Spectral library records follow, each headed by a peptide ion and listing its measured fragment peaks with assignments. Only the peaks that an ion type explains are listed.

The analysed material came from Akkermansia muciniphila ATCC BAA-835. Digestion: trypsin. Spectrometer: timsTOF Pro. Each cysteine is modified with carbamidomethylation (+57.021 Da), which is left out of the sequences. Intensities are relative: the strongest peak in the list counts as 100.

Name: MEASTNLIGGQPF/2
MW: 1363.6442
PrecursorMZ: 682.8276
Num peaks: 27
233.093 3 a2
261.091 4 b2
263.139 100 y2
332.127 5 b3
356.190 8 internal IGGQ
374.172 3 y3-17
416.215 6 internal STNL
431.189 3 y4-17
488.214 10 y5-17
502.199 6 b5-18
505.238 20 y5
616.234 12 b6-18
617.216 5 b6-17
618.322 23 y6
634.251 11 b6
674.323 3 parent-17(2+)
719.336 8 a7
729.320 14 b7-18
730.300 5 b7-17
731.405 9 y7
747.329 52 b7
842.412 14 b8-18
843.392 10 b8-17
860.412 33 b8
917.440 6 b9
1085.499 13 b11-17
1102.525 19 b11
Confidence in the match: 99%